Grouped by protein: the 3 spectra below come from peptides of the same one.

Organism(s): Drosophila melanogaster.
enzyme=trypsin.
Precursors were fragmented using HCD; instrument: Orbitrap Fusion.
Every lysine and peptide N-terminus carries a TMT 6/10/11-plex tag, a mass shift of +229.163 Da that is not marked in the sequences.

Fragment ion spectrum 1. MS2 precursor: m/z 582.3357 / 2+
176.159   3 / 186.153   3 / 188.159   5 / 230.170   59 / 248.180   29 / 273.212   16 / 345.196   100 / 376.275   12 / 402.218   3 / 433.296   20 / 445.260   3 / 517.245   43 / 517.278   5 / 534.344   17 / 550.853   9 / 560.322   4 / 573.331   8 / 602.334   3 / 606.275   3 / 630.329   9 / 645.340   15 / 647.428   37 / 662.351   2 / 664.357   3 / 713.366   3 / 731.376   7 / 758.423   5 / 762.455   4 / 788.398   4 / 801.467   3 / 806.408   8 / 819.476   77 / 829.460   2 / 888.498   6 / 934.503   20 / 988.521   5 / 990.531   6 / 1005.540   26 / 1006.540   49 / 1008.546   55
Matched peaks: 376.275 [y1] | 433.296 [y2] | 534.344 [y3] | 647.428 [y4] | 762.455 [y5] | 819.476 [y6] | 345.196 [b1] | 402.218 [b2] | 517.245 [b3] | 630.329 [b4] | 731.376 [b5] | 788.398 [b6] | 801.467 [y6-18] | 713.366 [b5-18] | 602.334 [a4] | 573.331 [p-18^2] | 230.170 [tag ion]
Possible sequences: {"DGDLTGK": 0.99}

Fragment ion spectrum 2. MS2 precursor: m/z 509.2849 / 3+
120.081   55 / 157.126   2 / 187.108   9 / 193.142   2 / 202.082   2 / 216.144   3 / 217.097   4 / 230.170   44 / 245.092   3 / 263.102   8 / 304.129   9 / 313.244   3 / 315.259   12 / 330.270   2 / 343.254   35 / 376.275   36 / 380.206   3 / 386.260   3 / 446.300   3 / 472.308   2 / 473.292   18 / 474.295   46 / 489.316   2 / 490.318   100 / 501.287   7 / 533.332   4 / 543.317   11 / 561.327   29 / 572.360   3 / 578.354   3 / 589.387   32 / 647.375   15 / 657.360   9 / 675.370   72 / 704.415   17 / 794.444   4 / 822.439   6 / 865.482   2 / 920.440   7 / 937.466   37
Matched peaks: 376.275 [y1] | 490.318 [y2] | 589.387 [y3] | 704.415 [y4] | 343.254 [b1] | 474.295 [b2] | 561.327 [b3] | 675.370 [b4] | 822.439 [b5] | 937.466 [b6] | 472.308 [y2-18] | 473.292 [y2-17] | 572.360 [y3-17] | 543.317 [b3-18] | 657.360 [b4-18] | 920.440 [b6-17] | 315.259 [a1] | 446.300 [a2] | 533.332 [a3] | 647.375 [a4] | 794.444 [a5] | 202.082 [SN internal] | 263.102 [FD internal] | 120.081 [Imm-F] | 230.170 [tag ion]
Possible sequences: {"IMSNFDVNK": 0.99}

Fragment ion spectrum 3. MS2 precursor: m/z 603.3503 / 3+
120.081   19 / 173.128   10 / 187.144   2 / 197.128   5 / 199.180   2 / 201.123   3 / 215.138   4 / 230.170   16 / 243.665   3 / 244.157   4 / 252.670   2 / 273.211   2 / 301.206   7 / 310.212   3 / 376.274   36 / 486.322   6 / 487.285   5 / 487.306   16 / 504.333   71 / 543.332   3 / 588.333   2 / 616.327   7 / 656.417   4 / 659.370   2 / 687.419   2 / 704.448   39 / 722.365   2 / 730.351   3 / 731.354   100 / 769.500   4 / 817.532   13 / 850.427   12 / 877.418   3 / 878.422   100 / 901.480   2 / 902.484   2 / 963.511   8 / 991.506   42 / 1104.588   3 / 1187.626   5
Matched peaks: 376.274 [y1] | 504.333 [y2] | 252.670 [y2^2] | 704.448 [y4] | 817.532 [y5] | 301.206 [b1] | 487.285 [b2] | 616.327 [b3] | 731.354 [b4] | 878.422 [b5] | 991.506 [b6] | 1104.588 [b7] | 486.322 [y2-18] | 487.306 [y2-17] | 244.157 [y2-17^2] | 687.419 [y4-17] | 1187.626 [b8-18] | 273.211 [a1] | 588.333 [a3] | 850.427 [a5] | 963.511 [a6] | 173.128 [TV-28 internal] | 187.144 [IT-28 internal] | 197.128 [IT-18 internal] | 201.123 [TV internal] | 215.138 [IT internal] | 120.081 [Imm-F] | 230.170 [tag ion]
Possible sequences: {"AWEDFIITVQK": 0.99}

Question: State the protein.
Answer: Apolipophorins (apolpp, Q9V496).